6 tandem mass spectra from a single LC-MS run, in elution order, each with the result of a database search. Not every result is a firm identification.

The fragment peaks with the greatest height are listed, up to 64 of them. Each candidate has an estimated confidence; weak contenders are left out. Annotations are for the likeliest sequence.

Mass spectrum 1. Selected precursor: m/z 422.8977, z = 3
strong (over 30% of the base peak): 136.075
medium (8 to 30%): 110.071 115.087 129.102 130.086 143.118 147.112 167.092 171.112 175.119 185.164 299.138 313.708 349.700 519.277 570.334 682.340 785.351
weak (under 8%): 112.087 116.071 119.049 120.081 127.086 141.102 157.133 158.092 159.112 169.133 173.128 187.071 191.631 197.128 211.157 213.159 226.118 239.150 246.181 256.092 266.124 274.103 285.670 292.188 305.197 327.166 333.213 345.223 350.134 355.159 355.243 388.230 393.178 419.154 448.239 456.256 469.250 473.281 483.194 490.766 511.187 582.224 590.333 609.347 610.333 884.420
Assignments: y1+ at 147.112 | y4+ at 469.250 | y7+ at 785.351 | y7++ at 393.178 | y8+ at 884.420 | b2+ at 171.112 | y1-H2O+ at 129.102 | y1-NH3+ at 130.086 | a2+ at 143.118 | immonium H at 110.071
Top candidate: VAVIVSNDH(cam)AGK (low)

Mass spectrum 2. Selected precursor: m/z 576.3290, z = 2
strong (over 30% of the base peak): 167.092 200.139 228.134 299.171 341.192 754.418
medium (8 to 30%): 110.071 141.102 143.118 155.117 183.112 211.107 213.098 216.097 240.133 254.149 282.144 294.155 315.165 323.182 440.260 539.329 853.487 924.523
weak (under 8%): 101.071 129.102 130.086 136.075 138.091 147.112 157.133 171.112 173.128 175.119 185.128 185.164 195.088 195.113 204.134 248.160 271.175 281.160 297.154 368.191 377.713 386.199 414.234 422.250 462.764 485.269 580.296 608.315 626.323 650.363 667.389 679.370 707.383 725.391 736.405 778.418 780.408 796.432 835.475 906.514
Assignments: y1+ at 147.112 | y2+ at 341.192 | y3+ at 440.260 | y4+ at 539.329 | y5+ at 667.389 | y6+ at 754.418 | y6++ at 377.713 | y7+ at 853.487 | y8+ at 924.523 | y8++ at 462.764 | b2+ at 228.134 | b3+ at 299.171 | b5+ at 485.269 | y1-H2O+ at 129.102 | y1-NH3+ at 130.086 | y2-H2O+ at 323.182 | y3-H2O+ at 422.250 | y5-NH3+ at 650.363 | y6-H2O+ at 736.405 | y7-H2O+ at 835.475 | y8-H2O+ at 906.514 | b2-NH3+ at 211.107 | b3-H2O+ at 281.160 | b3-NH3+ at 282.144 | a2+ at 200.139 | a3+ at 271.175 | AV-CO internal at 143.118 | LA-CO internal at 157.133 | AV internal at 171.112 | LA internal at 185.128 | SQ internal at 216.097 | VH(cam) internal at 294.155 | VSQ-H2O internal at 297.154 | VSQ internal at 315.165 | AVSQ internal at 386.199 | VSQV internal at 414.234 | immonium Q at 101.071 | immonium H at 110.071
Top candidate: NLAVSQVVH(cam)K (medium)

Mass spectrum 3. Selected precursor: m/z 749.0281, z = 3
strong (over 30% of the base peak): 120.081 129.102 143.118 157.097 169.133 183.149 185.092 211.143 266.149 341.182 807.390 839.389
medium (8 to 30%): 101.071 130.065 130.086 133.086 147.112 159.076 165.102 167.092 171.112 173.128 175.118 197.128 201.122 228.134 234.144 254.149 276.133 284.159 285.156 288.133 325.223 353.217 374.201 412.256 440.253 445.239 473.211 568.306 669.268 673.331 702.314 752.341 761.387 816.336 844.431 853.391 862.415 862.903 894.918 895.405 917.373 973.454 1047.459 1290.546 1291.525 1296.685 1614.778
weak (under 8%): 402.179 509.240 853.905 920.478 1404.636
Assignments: y1+ at 147.112 | y2+ at 234.144 | y5+ at 509.240 | y6+ at 669.268 | y7+ at 816.336 | y14++ at 839.389 | b2+ at 185.092 | b3+ at 284.159 | b4+ at 341.182 | b5+ at 440.253 | b6+ at 568.306 | y1-H2O+ at 129.102 | y1-NH3+ at 130.086 | y4-CH4SO+ at 374.201 | y5-CH4SO+ at 445.239 | y7-CH4SO+ at 752.341 | y9-CH4SO+ at 1047.459 | y11-CH4SO+ at 1290.546 | y14-CH4SO++ at 807.390 | b3-H2O+ at 266.149 | a2+ at 157.097 | a5+ at 412.256 | PVG internal at 254.149 | GVQ internal at 285.156 | PVGV internal at 353.217 | PILNEH(cam) internal at 761.387 | immonium Q at 101.071 | immonium F at 120.081
Top candidate: SPVGVQPILNEH(cam)TFC(cam)AGM(ox)SK (low); else SPVGVQPILNE(cam)HTFC(cam)AGM(ox)SK (very low)

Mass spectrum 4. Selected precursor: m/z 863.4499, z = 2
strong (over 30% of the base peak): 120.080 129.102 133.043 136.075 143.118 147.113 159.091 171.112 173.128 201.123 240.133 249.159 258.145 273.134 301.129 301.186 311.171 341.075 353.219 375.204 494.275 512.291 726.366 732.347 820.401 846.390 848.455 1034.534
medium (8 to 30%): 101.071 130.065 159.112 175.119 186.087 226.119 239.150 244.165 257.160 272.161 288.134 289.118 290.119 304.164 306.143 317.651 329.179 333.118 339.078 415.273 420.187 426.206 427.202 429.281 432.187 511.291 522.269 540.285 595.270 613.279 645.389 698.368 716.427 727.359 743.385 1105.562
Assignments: y1+ at 147.113 | y3+ at 301.186 | y4+ at 429.281 | y7+ at 848.455 | y8+ at 1034.534 | y9+ at 1105.562 | b2+ at 171.112 | b3+ at 258.145 | y1-H2O+ at 129.102 | y12-NH3++ at 726.366 | b3-H2O+ at 240.133 | a2+ at 143.118 | YQQ internal at 420.187 | immonium Q at 101.071 | immonium Y at 136.075 | immonium W at 159.091
Top candidate: GISSYLAWYQQKPGK (high)

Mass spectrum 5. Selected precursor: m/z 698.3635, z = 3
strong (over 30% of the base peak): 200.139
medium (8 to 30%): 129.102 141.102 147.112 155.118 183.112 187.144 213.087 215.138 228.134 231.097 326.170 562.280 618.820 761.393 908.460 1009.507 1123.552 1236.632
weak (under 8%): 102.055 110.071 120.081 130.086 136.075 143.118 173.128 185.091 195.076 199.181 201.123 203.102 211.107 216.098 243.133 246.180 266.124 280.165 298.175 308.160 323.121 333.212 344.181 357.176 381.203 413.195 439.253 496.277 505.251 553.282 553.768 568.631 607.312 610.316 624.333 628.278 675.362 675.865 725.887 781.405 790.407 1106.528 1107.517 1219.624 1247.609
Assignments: y1+ at 147.112 | b2+ at 231.097 | b3+ at 344.181 | b11+ at 1247.609 | y1-H2O+ at 129.102 | y1-NH3+ at 130.086 | b2-H2O+ at 213.087 | b3-H2O+ at 326.170 | a2+ at 203.102 | a11+ at 1219.624 | immonium E at 102.055
Top candidate: TELEMLSDKSLSLPERDK with an M+2 precursor (low)

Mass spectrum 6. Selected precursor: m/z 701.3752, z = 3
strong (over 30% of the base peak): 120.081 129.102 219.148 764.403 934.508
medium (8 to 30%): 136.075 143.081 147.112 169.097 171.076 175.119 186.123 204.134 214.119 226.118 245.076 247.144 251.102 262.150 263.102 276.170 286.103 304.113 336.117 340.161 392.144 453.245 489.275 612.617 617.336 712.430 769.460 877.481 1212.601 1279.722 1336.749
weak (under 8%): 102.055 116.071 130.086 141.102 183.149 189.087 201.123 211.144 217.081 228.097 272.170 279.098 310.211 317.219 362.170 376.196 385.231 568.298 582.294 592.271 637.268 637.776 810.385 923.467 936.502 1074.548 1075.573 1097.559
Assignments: none
Top candidate: no confident match

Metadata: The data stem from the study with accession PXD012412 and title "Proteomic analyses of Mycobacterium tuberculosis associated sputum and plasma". Species listed for the study: Mycobacterium tuberculosis and Homo sapiens. Experimental condition: extract: FASP tryptic digest. Peptides were produced with trypsin as the protease. Fragmentation was carried out by HCD, with Q Exactive as the instrument.